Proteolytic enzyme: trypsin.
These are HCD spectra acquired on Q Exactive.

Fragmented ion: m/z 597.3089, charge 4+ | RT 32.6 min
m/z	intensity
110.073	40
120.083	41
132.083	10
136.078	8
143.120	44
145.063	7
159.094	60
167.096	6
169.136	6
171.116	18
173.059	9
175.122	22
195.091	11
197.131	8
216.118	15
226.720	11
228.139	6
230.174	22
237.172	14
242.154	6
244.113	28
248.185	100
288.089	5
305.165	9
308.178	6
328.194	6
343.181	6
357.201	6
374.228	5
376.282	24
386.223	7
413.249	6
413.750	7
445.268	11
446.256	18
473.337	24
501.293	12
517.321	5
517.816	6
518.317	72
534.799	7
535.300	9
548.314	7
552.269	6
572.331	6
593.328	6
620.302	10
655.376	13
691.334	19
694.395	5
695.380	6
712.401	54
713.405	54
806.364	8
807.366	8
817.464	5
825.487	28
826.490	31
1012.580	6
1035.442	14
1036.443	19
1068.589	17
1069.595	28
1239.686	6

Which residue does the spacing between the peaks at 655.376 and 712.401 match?
The interval measures 57.025 and matches glycine (G), residue mass 57.021.

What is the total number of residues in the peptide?
It contains 21 residues.

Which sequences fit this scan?
1. (+229.16)-AGSMDN(+0.98)GDGIAVGWLGHPVFR, strong

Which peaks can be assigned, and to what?
518.317 -> y4 | 159.094 -> Imm-W | 712.401 -> y6 | 143.120 -> int. GI-CO | 120.083 -> Imm-F | 110.073 -> Imm-H | 244.113 -> int. GW | 825.487 -> y7 | 175.122 -> y1 | 230.174 -> tag ion | 691.334 -> b5 | 171.116 -> int. GI | 1068.589 -> y9 | 216.118 -> int. GW-CO | 1035.442 -> b9 | 655.376 -> y5 | 501.293 -> y4-NH3 | 445.268 -> b3 | 195.091 -> int. GH | 173.059 -> int. N(+0.98)G | 535.300 -> y9 2+ iso1 | 305.165 -> y2-NH3 | 807.366 -> b6 iso1 | 806.364 -> b6 | 197.131 -> int. PV | 534.799 -> y9 2+ | 145.063 -> int. GS | 413.750 -> y7 2+ iso1 | 413.249 -> y7 2+ | 357.201 -> int. GWL | 328.194 -> y5 2+ | 167.096 -> int. GH-CO | 242.154 -> int. GIA | 169.136 -> int. PV-CO | 308.178 -> int. LGH | 343.181 -> int. VGW | 228.139 -> int. AVG | 695.380 -> y6-NH3 | 288.089 -> int. DN(+0.98)G

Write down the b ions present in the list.
b3, b5, b6 and b9.

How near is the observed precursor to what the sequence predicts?
The error is +13.7 ppm, given a calculated m/z of 597.3007.

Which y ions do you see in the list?
y1, y4, y5, y6, y7 and y9.

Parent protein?
Photosystem II CP47 reaction center protein (psbB, P56777), residues 327 to 347.